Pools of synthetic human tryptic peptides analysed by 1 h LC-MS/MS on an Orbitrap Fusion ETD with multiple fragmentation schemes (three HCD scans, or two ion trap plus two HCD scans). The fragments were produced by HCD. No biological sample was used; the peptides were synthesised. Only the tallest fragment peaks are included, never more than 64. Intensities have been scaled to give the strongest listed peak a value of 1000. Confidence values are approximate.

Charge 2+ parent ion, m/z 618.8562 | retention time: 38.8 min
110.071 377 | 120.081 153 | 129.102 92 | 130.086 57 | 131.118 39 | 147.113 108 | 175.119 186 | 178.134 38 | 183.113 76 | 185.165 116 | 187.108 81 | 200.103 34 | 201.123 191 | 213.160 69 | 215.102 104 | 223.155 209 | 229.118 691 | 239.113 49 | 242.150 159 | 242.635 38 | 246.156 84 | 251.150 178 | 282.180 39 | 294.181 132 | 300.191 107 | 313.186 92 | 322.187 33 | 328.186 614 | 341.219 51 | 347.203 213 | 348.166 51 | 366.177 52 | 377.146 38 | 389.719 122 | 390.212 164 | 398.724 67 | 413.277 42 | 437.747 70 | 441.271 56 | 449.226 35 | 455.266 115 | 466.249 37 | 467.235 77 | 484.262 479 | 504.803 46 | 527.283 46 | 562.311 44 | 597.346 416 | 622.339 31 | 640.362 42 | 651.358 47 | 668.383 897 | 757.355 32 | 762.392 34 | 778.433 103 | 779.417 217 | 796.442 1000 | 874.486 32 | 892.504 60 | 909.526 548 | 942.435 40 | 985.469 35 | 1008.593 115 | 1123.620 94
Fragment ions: [(110.07, "imm(H)"), (175.12, "y1"), (185.17, "internal-VL-CO"), (187.11, "internal-DV-CO"), (200.10, "internal-QA"), (201.12, "a2"), (213.16, "internal-VL"), (215.10, "internal-DV"), (223.16, "internal-IH-CO"), (229.12, "b2"), (239.11, "internal-HT"), (242.15, "internal-LQ"), (246.16, "y2"), (251.15, "internal-IH"), (300.19, "a3"), (313.19, "internal-LQA"), (322.19, "internal-AIH"), (328.19, "b3"), (341.22, "internal-VLQ"), (347.20, "y3"), (389.72, "y7-H2O(2+)"), (390.21, "y7-NH3(2+)"), (398.72, "y7(2+)"), (413.28, "a4"), (441.27, "b4"), (455.27, "y8(2+)"), (466.25, "y4-H2O"), (467.24, "y4-NH3"), (484.26, "y4"), (504.80, "y9(2+)"), (562.31, "y10(2+)"), (597.35, "y5"), (640.36, "b6"), (651.36, "y6-NH3"), (668.38, "y6"), (778.43, "y7-H2O"), (779.42, "y7-NH3"), (796.44, "y7"), (892.50, "y8-NH3"), (909.53, "y8"), (1008.59, "y9"), (1123.62, "y10")]
Match: LDVLQAIHTAR
Conf.: firm, 99%
PTMs: none
Chemical formula: C54H93N17O16
Error: -0.6 ppm
Cleavages seen: 10 of 10
Order not shown by the fragments: none